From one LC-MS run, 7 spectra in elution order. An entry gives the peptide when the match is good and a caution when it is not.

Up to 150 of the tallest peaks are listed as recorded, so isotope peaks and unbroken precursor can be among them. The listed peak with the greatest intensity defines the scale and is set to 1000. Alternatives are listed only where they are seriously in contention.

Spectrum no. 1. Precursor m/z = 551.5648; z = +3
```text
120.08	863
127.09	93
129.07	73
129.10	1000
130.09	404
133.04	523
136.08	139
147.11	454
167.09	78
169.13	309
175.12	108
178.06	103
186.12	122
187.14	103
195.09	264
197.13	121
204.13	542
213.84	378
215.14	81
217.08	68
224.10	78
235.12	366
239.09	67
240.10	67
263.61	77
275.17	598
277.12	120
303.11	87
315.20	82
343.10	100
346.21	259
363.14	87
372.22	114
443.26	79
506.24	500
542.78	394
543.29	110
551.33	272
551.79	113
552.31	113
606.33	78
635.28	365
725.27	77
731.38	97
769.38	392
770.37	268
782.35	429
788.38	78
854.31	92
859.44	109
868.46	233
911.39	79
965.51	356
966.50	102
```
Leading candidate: C(+57.02)K(+43.01)GHSEEFEC(+57.02)AAGK
Match probability: 80%
Also possible: (+43.01)-C(+57.02)KGHSEEFEC(+57.02)AAGK (confidence 5%); something else (confidence 15%)
These differ only in where the modification sits.
Ion assignments (top candidate):
- y1-H2O+, 129.10
- immonium F, 120.08
- y3+, 275.17
- y2+, 204.13
- a1+, 133.04
- y5+, 506.24
- y1+, 147.11
- y7+, 782.35
- y1-NH3+, 130.09
- y6+, 635.28
- b3++, 195.09
- y4+, 346.21
- y2-H2O+, 186.12
- internal-EF, 277.12
- b7-NH3+, 854.31
- b6-NH3++, 363.14
- y8+, 911.39
- b12++, 725.27
- b4++, 263.61
- internal-AG, 129.07
- internal-SE, 217.08

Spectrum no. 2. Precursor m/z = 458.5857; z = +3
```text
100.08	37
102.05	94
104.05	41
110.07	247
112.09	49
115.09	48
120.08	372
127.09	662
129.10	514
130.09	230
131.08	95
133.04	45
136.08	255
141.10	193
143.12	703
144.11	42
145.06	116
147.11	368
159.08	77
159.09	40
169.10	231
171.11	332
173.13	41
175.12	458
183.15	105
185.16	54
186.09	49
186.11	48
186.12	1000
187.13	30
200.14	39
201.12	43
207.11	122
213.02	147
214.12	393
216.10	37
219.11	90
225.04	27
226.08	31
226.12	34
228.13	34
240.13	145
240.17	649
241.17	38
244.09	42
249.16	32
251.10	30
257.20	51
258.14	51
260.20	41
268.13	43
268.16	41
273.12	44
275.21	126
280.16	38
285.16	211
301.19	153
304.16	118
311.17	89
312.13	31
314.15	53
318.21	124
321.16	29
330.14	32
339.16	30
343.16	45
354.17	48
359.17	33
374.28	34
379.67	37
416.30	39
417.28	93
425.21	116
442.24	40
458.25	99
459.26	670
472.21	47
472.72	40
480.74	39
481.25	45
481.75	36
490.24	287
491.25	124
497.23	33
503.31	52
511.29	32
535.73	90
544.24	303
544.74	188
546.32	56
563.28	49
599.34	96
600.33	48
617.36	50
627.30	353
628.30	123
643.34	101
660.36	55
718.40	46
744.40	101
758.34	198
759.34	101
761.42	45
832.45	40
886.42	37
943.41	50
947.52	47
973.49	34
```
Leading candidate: NVAVSAATNEVK(+43.01)K
Match probability: 90%
Ion assignments:
- a2+, 186.12
- y1-H2O+, 129.10
- b2+, 214.12
- y1+, 147.11
- y1-NH3+, 130.09
- b3+, 285.16
- y2-NH3+, 301.19
- internal-AVS-H2O, 240.13
- y2+, 318.21
- y5-NH3+, 643.34
- immonium E, 102.05
- y3+, 417.28
- y4+, 546.32
- y5+, 660.36
- internal-AVS, 258.14
- internal-NEV, 343.16
- y6+, 761.42
- b3-NH3+, 268.13
- y7+, 832.45
- y9-NH3+, 973.49
- a2+ isotope, 187.13

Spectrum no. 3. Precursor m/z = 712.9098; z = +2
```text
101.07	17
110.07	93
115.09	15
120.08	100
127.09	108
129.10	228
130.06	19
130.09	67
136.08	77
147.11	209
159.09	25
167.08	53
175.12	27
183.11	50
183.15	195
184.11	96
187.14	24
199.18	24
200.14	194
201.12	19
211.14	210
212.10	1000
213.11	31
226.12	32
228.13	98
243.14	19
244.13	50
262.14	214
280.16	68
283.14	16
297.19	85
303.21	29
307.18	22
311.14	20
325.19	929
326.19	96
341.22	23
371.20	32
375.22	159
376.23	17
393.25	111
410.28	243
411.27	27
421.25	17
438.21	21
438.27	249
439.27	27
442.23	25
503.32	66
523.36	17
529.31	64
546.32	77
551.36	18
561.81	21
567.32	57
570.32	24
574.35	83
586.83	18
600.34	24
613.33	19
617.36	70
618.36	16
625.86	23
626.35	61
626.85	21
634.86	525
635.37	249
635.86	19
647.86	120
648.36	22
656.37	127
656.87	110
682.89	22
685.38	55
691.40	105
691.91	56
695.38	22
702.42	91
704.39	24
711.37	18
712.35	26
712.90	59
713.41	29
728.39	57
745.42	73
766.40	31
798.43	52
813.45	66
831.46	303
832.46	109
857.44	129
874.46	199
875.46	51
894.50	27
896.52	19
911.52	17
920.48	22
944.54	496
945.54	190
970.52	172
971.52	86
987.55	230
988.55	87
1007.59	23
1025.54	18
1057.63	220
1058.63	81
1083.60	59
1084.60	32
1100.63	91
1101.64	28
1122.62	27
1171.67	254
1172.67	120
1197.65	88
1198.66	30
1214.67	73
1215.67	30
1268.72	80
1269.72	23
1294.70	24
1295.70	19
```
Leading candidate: IPNILEQAK(+43.01)LDK
Match probability: 90%
Ion assignments:
- internal-PN, 212.10
- b3+, 325.19
- b4+, 438.27
- a4+, 410.28
- y8+, 987.55
- y1-H2O+, 129.10
- y2+, 262.14
- b2+, 211.14
- y1+, 147.11
- y7+, 874.46
- a2+, 183.15
- internal-NI-CO, 200.14
- y8-NH3+, 970.52
- y3+, 375.22
- y7-NH3+, 857.44
- y11++, 656.37
- y11-NH3++, 647.86
- y11++ isotope, 656.87
- internal-NI, 228.13
- b3+ isotope, 326.19
- internal-PN-CO, 184.11
- y9+, 1100.63
- y10-NH3+, 1197.65
- y8+ isotope, 988.55
- y8-NH3+ isotope, 971.52
- a3+, 297.19
- y4+, 546.32
- y6+, 745.42
- y10+, 1214.67
- y5+, 617.36
- y1-NH3+, 130.09
- parent++, 712.90
- y9-NH3+, 1083.60
- internal-PNILE, 567.32
- y6-NH3+, 728.39
- y7+ isotope, 875.46
- y2-H2O+, 244.13
- y9-NH3+ isotope, 1084.60
- internal-PN isotope, 213.11
- y10-NH3+ isotope, 1198.66
- y10+ isotope, 1215.67
- parent++ isotope, 713.41
- y9+ isotope, 1101.64
- b4+ isotope, 439.27
- y11-NH3+, 1294.70
- parent-NH3++, 704.39
- y5-NH3+, 600.34
- internal-NIL, 341.22
- y11-NH3++ isotope, 648.36
- b3-H2O+, 307.18
- internal-LE, 243.14
- y11-NH3+ isotope, 1295.70
- b4-NH3+, 421.25
- immonium Q, 101.07
- y3+ isotope, 376.23

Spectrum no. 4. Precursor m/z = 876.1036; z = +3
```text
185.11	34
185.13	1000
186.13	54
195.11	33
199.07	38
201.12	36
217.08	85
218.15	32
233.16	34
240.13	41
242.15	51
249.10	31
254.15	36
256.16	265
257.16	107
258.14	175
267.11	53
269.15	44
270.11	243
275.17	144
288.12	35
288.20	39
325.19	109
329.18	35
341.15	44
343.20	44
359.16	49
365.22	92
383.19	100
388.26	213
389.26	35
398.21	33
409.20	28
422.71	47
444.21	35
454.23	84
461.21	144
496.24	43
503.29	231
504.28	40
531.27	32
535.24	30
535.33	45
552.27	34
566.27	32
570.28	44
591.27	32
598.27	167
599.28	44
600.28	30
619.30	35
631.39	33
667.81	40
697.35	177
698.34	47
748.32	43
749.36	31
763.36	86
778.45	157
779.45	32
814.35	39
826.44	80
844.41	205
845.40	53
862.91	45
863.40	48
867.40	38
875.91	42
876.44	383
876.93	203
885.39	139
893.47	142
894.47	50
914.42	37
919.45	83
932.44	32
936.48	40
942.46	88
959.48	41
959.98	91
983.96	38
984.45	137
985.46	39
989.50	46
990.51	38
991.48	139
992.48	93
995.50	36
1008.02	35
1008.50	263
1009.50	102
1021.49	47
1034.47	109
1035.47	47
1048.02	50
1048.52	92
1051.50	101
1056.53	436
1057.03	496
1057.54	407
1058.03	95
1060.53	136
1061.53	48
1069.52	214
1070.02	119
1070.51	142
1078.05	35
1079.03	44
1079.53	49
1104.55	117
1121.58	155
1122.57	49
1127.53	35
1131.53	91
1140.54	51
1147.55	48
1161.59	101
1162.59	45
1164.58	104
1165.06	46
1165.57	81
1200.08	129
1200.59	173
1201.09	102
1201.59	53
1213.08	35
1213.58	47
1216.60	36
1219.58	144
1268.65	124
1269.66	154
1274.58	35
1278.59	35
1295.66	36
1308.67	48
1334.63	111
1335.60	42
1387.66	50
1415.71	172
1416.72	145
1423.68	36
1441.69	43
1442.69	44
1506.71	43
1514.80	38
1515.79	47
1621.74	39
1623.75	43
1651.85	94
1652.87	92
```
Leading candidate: AIASEPHHEHVFFLDDFKDLQK selected as M+3
Match probability: 99%
Ion assignments:
- b2+, 185.13
- b3+, 256.16
- y8+, 1008.50
- internal-ASE-H2O, 270.11
- y4+, 503.29
- y3+, 388.26
- y2-NH3+, 258.14
- y11+, 1415.71
- y6+, 778.45
- y9+, 1121.58
- y10+ isotope, 1269.66
- y11+ isotope, 1416.72
- y2+, 275.17
- y7+, 893.47
- y8-NH3+, 991.48
- y10+, 1268.65
- y9-NH3+, 1104.55
- b4-H2O+, 325.19
- y2-H2O+, 257.16
- y8+ isotope, 1009.50
- y13+, 1651.85
- y8-NH3+ isotope, 992.48
- y13+ isotope, 1652.87
- y15++ isotope, 959.98
- b5-H2O+, 454.23
- y13++, 826.44
- b2+ isotope, 186.13
- y7+ isotope, 894.47
- b4+, 343.20
- y8-NH3++, 496.24
- y15++, 959.48
- internal-FKDL, 504.28
- y12+, 1514.80
- b16-H2O++, 914.42
- y3+ isotope, 389.26
- internal-ASE, 288.12
- y5+, 631.39
- y6+ isotope, 779.45

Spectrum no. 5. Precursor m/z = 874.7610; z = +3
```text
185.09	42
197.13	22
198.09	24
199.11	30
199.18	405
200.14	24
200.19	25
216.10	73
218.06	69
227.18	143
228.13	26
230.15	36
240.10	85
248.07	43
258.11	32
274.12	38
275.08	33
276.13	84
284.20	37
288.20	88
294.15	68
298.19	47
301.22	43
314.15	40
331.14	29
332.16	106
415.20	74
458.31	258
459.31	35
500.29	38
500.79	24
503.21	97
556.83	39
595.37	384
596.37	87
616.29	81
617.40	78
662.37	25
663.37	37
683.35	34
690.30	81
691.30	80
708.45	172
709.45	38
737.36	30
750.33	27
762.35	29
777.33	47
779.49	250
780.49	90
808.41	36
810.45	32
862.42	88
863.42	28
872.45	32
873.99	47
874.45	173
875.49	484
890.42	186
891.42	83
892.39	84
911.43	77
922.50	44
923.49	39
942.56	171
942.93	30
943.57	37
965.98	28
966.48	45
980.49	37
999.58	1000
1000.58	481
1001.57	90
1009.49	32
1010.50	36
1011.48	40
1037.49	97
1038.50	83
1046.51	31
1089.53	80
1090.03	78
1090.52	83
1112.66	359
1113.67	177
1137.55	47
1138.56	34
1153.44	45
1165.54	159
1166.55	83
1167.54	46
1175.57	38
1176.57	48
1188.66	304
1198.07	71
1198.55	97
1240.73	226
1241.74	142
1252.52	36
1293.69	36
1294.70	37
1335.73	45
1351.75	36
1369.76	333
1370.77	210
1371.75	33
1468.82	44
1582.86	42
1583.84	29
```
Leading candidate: ILGC(+57.02)SC(+57.02)STC(+57.02)NVEQIGYAIHGIIR selected as M+1
Match probability: 98%
Ion assignments:
- y9+, 999.58
- y9+ isotope, 1000.58
- a2+, 199.18
- y5+, 595.37
- y10+, 1112.66
- y12+, 1369.76
- y4+, 458.31
- y7+, 779.49
- y11+, 1240.73
- y12+ isotope, 1370.77
- y10+ isotope, 1113.67
- y6+, 708.45
- y8+, 942.56
- b2+, 227.18
- y11+ isotope, 1241.74
- y18-NH3++, 1037.49
- y2+, 288.20
- y5+ isotope, 596.37
- internal-EQ-H2O, 240.10
- y19++, 1089.53
- y19++ isotope, 1090.03
- y21++, 1198.07
- internal-GC(+57.02), 218.06
- y5++, 298.19
- b10+, 1153.44
- y13+, 1468.82
- y16++, 922.50
- internal-C(+57.02)S, 248.07
- y14+, 1582.86
- y10++, 556.83
- y6+ isotope, 709.45
- y9++, 500.29
- b3+, 284.20
- b11+, 1252.52
- y12-H2O+, 1351.75
- y4+ isotope, 459.31
- internal-C(+57.02)N, 275.08
- internal-EQ, 258.11
- internal-LGC(+57.02), 331.14
- a2+ isotope, 200.19
- y9++ isotope, 500.79

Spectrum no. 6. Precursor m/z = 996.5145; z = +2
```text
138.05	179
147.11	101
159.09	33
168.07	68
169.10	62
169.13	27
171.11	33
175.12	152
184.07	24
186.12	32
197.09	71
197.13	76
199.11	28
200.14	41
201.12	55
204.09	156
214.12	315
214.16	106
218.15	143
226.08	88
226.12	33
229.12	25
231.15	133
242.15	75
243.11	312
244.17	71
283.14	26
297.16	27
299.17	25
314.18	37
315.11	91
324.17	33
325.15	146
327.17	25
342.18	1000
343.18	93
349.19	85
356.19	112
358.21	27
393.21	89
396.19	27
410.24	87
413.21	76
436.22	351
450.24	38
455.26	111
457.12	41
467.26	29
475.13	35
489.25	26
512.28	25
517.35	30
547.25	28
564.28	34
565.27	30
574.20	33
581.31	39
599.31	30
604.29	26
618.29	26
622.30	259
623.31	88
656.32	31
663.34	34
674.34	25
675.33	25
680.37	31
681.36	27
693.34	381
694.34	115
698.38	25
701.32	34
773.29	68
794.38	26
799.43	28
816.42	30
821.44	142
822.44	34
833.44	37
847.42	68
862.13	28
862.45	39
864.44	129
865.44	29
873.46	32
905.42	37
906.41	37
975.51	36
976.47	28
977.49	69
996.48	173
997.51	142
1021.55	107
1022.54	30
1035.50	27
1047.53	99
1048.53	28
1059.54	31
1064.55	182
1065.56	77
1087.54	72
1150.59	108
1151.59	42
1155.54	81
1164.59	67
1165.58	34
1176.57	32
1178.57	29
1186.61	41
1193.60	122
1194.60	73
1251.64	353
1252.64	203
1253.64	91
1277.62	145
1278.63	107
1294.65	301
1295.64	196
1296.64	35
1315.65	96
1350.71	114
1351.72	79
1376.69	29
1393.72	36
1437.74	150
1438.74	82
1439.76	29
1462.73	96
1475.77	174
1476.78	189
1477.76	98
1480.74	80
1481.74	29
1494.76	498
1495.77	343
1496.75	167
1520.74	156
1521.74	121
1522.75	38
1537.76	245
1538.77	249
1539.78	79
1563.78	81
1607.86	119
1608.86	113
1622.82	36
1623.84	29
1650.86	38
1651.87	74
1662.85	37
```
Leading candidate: VNQIGSVTESIK(+43.01)AWSMAK
Match probability: 90%
Ion assignments:
- b3+, 342.18
- y6+, 693.34
- y4+, 436.22
- b2+, 214.12
- internal-NQ, 243.11
- y11+, 1294.65
- y5+, 622.30
- y14+ isotope, 1538.77
- y14+, 1537.76
- y9+, 1064.55
- y14-NH3+, 1520.74
- b3-NH3+, 325.15
- y11-NH3+, 1277.62
- y2+, 218.15
- y7+, 864.44
- y10+, 1193.60
- y14-NH3+ isotope, 1521.74
- y6+ isotope, 694.34
- internal-NQI, 356.19
- b4+, 455.26
- y11-NH3+ isotope, 1278.63
- internal-QI-CO, 214.16
- y1+, 147.11
- y9-NH3+, 1047.53
- y13-H2O+, 1462.73
- b3+ isotope, 343.18
- y5+ isotope, 623.31
- y3+, 349.19
- y13+, 1480.74
- y14+ 2nd isotope, 1539.78
- y9+ isotope, 1065.56
- internal-NQIG, 413.21
- internal-QI, 242.15
- y15+ isotope, 1651.87
- y10+ isotope, 1194.60
- b2-NH3+, 197.09
- y7-NH3+, 847.42
- y2-NH3+, 201.12
- y2-H2O+, 200.14
- b6-H2O+, 581.31
- y14-NH3+ 2nd isotope, 1522.75
- y15+, 1650.86
- a3+, 314.18
- y12+, 1393.72
- immonium W, 159.09
- b3-H2O+, 324.17
- internal-IG, 171.11
- y10-NH3+, 1176.57
- a2+, 186.12
- b7-H2O+, 680.37
- b6+, 599.31
- y13+ isotope, 1481.74
- y7+ isotope, 865.44
- y12-NH3+, 1376.69
- b8+, 799.43
- y9-NH3+ isotope, 1048.53
- b7-NH3+, 681.36
- y5-H2O+, 604.29
- y6-H2O+, 675.33
- internal-QIG, 299.17
- b7+, 698.38
- b5+, 512.28

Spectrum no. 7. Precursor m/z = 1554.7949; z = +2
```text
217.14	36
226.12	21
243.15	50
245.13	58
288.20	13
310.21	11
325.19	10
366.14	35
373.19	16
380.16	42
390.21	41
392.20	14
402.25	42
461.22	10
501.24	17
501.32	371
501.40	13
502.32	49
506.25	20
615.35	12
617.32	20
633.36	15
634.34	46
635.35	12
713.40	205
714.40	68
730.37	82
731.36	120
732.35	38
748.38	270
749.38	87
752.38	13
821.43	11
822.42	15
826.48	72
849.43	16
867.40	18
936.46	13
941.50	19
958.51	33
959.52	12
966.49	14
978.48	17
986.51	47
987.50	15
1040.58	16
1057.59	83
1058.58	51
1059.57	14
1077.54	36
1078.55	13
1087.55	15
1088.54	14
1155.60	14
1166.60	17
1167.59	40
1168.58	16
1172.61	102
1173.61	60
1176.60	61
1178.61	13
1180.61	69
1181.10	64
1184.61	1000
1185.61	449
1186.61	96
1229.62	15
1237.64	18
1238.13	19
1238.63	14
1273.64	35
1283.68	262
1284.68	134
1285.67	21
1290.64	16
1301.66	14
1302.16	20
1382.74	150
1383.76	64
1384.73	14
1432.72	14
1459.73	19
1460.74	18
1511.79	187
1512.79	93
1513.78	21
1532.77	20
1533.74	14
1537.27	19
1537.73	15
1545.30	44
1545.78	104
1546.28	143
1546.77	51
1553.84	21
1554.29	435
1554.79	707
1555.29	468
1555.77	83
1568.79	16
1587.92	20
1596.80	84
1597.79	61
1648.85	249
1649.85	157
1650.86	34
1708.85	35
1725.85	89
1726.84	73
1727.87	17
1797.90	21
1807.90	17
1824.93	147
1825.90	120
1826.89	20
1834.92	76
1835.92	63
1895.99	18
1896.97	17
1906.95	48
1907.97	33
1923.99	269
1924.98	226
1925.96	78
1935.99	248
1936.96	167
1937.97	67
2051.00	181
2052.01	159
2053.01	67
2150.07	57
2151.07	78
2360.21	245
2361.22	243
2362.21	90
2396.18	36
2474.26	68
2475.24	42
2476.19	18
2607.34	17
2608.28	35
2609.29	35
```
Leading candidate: LMFNKNPLVDTWHEVVPTC(+57.02)LPDVNLR selected as M+1
Match probability: 99%
Ion assignments:
- y10+, 1184.61
- parent++ isotope, 1554.79
- parent++ 2nd isotope, 1555.29
- y10+ isotope, 1185.61
- parent++, 1554.29
- y4+, 501.32
- b6+, 748.38
- b16+, 1923.99
- y11+, 1283.68
- y14+, 1648.85
- y16+, 1935.99
- y20+, 2360.21
- y20+ isotope, 2361.22
- y6+, 713.40
- y13+, 1511.79
- y17+, 2051.00
- y17+ isotope, 2052.01
- y14+ isotope, 1649.85
- y12+, 1382.74
- b15+, 1824.93
- parent-NH3++ isotope, 1546.28
- y11+ isotope, 1284.68
- b6-NH3+, 731.36
- parent-NH3++, 1545.78
- b10+, 1172.61
- y10+ 2nd isotope, 1186.61
- y13+ isotope, 1512.79
- y20+ 2nd isotope, 2362.21
- b14+, 1725.85
- b6+ isotope, 749.38
- b13+, 1596.80
- b9+, 1057.59
- b6-H2O+, 730.37
- y18+ isotope, 2151.07
- y15+, 1834.92
- b14+ isotope, 1726.84
- y7+, 826.48
- y20++, 1180.61
- y6+ isotope, 714.40
- y21+, 2474.26
- y17+ 2nd isotope, 2053.01
- y15+ isotope, 1835.92
- b10+ isotope, 1173.61
- b2+, 245.13
- y18+, 2150.07
- b9+ isotope, 1058.58
- internal-NK, 243.15
- y4+ isotope, 502.32
- b16-NH3+, 1906.95
- y8+, 986.51
- b5+, 634.34
- parent-H2O++, 1545.30
- y3+, 402.25
- y21+ isotope, 2475.24
- internal-FNK, 390.21
- y10-NH3+, 1167.59
- b6-NH3+ isotope, 732.35
- a2+, 217.14
- b11+, 1273.64
- y14+ 2nd isotope, 1650.86
- b8+, 958.51
- b16-NH3+ isotope, 1907.97
- y13+ 2nd isotope, 1513.78
- y11+ 2nd isotope, 1285.67
- b4+, 506.25
- y22++ isotope, 1302.16
- b5-NH3+, 617.32
- b12+, 1459.73
- b8-NH3+, 941.50
- y21++ isotope, 1238.13
- y21++, 1237.64
- a16+, 1895.99
- b12+ isotope, 1460.74
- b15-NH3+, 1807.90
- y10-H2O+, 1166.60
- y10-NH3+ isotope, 1168.58
- b9-NH3+, 1040.58
- y9+, 1087.55
- y21++ 2nd isotope, 1238.63
- y22++, 1301.66
- b10-NH3+, 1155.60
- b3+, 392.20
- y9+ isotope, 1088.54
- y2+, 288.20
- b5+ isotope, 635.35
- b8+ isotope, 959.52
- internal-PLV, 310.21
- internal-NPL, 325.19

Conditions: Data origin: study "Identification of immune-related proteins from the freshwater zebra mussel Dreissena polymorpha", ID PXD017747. Sample organism: Dreissena polymorpha. Digest: trypsin. Spectra from Q Exactive HF.